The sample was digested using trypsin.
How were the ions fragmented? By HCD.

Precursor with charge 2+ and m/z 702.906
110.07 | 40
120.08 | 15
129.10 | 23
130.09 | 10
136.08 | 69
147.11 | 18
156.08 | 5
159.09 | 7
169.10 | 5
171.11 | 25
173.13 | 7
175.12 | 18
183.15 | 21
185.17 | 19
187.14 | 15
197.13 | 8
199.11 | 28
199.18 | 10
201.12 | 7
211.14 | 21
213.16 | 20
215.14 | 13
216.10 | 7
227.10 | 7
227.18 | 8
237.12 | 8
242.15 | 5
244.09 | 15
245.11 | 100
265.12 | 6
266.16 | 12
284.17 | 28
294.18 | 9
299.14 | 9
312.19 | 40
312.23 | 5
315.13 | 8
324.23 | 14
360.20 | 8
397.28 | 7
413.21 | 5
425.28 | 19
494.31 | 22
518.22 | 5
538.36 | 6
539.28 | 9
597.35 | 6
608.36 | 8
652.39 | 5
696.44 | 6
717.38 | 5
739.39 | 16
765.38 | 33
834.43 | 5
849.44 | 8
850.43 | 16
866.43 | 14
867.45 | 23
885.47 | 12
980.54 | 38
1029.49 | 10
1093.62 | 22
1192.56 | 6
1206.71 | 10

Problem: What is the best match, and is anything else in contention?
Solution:
1) TPLLLQMNPIHK (high, 99%)

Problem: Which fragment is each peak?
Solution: 110.07 [immonium H] | 129.10 [y(1)-H2O] | 130.09 [y(1)-NH3] | 147.11 [y(1)] | 171.11 [a(2)] | 199.11 [b(2)] | 266.16 [y(2)-H2O] | 284.17 [y(2)] | 294.18 [b(3)-H2O] | 312.19 [b(3)] | 324.23 [internal PLL] | 397.28 [a(4)] | 425.28 [b(4)] | 494.31 [y(4)] | 538.36 [b(5)] | 608.36 [y(5)] | 739.39 [y(6)] | 850.43 [y(7)-NH3] | 867.45 [y(7)] | 980.54 [y(8)] | 1093.62 [y(9)] | 1206.71 [y(10)]
Probably co-isolated: LTYYTPEYQTK, charge 2, m/z 703.85; its peaks: 215.14 [b(2)] | 539.28 [y(4)] | 765.38 [y(6)] | 866.43 [y(7)] | 1029.49 [y(8)] | 1192.56 [y(9)]